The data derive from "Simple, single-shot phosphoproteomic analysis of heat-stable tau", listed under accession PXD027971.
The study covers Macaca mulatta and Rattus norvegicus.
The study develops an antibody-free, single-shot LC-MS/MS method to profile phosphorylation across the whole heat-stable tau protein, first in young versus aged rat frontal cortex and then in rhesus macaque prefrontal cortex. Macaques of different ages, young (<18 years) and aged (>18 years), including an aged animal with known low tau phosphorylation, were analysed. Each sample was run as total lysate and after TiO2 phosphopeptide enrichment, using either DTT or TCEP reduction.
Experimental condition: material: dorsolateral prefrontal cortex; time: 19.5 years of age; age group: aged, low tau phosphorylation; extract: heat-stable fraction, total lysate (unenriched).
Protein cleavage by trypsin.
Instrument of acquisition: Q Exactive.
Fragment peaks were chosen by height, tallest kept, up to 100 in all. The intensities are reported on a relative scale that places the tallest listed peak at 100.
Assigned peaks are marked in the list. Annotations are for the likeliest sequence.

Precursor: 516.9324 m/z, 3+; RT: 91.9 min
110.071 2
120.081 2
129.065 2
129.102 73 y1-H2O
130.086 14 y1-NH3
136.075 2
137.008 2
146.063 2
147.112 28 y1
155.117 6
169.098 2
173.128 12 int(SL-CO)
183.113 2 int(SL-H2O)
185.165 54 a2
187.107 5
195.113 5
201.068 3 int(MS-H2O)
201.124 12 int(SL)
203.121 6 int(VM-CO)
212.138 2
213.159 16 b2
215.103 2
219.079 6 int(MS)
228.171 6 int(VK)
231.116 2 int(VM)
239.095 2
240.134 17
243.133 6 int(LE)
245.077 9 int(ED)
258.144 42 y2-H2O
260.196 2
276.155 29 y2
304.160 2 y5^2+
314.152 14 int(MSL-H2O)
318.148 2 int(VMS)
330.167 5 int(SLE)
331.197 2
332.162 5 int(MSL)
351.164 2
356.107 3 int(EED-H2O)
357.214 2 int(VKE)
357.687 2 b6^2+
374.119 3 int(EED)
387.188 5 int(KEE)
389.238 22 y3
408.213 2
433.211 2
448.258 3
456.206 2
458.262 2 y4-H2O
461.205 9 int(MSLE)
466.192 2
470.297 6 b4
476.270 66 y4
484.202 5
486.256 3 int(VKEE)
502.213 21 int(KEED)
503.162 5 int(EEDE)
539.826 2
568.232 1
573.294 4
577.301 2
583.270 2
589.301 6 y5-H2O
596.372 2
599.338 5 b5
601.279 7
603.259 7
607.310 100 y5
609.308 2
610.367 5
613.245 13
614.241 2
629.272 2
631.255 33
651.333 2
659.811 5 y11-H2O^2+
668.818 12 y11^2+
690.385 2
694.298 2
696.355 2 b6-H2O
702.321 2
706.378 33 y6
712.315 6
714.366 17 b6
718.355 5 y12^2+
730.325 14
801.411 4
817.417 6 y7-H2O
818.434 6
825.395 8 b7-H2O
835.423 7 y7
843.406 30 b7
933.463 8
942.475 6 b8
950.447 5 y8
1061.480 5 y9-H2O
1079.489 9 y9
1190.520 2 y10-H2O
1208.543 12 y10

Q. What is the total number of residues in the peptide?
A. Number of residues: 13.

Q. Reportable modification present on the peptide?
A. No, none.

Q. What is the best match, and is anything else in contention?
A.
1. LVKEEDEVMSLEK, 99%

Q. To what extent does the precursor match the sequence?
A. Theoretical m/z 516.9324; mass error +0.1 ppm.

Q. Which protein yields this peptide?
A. Reticulon (RTN4, F6UZQ6, Macaca mulatta), residues 353 to 365 (not unique: other genes encoding it, 1).